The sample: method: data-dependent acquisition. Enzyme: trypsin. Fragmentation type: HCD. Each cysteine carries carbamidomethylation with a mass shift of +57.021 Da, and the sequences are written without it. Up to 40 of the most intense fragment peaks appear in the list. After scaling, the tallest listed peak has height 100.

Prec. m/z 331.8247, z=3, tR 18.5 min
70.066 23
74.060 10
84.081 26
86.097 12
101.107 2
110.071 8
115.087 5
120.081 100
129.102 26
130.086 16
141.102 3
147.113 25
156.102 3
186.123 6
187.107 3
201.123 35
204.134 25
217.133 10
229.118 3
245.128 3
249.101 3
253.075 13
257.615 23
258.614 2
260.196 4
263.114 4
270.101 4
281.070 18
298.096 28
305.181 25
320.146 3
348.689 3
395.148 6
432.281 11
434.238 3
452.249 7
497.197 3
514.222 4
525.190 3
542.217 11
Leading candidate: CHPFFTGK (confidence 99%)
Precursor mass error: -1.6 ppm | Cleavages seen: 6 of 7 | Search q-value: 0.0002
What each peak is: {"y1": 147.113, "y1++": 74.060, "y2": 204.134, "y3": 305.181, "y4": 452.249, "y6++": 348.689, "b2": 298.096, "b3": 395.148, "b4": 542.217, "y1-H2O": 129.102, "y1-NH3": 130.086, "y2-H2O": 186.123, "y2-NH3": 187.107, "y4-H2O": 434.238, "a2": 270.101, "a4": 514.222, "internal-PF-CO": 217.133, "internal-PF": 245.128, "immonium P": 70.066, "immonium K-NH3": 84.081, "immonium K": 101.107, "immonium H": 110.071, "immonium F": 120.081}